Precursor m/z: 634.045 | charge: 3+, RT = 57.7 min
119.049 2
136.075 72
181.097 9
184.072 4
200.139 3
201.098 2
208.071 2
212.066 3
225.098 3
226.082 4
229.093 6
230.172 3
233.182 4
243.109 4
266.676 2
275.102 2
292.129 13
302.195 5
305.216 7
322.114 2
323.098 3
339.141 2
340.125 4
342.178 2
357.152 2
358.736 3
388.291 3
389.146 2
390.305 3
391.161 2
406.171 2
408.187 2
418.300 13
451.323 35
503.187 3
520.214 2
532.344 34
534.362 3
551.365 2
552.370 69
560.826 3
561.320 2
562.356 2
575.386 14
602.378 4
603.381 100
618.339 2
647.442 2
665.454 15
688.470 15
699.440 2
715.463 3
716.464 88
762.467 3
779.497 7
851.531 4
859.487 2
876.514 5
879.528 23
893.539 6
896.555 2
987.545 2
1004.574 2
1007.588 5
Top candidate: (+304.21)-LNAIYQNNLTK(+304.21) (99%)
Modified residues: a TMTpro tag on the N-terminus and a TMTpro tag on K11
Formula: C73[13C]14H144N18[15N]4O24
Share of listed intensity explained: 86%
Bond coverage: 10 of 10
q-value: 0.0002
Neutral mass: 1899.113 Da
Residues whose order the peaks leave open: none
Fragment ions: y1 = 451.323, y2 = 552.370, y3 = 665.454, y4 = 779.497, y5 = 893.539, b1 = 418.300, b2 = 532.344, b3 = 603.381, b4 = 716.464, b5 = 879.528, b6 = 1007.588, y2-H2O = 534.362, y3-H2O = 647.442, y4-NH3 = 762.467, y5-NH3 = 876.514, y6-NH3 = 1004.574, b4-NH3 = 699.440, a1 = 390.305, a3 = 575.386, a4 = 688.470, a5 = 851.531, int. NN-CO = 201.098, int. NN = 229.093, int. QN = 243.109, int. YQ = 292.129, int. NNL = 342.178, int. QNN = 357.152, int. YQN = 406.171, int. YQNN = 520.214, imm(Y) = 136.075, tag ion = 305.216

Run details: The sample comes from Homo sapiens. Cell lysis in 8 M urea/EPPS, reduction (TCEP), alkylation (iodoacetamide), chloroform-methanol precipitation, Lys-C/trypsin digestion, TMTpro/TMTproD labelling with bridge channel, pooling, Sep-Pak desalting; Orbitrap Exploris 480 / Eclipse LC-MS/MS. Conditions of this sample: material: cells. Cleavage enzyme: trypsin. Spectra were acquired by HCD fragmentation.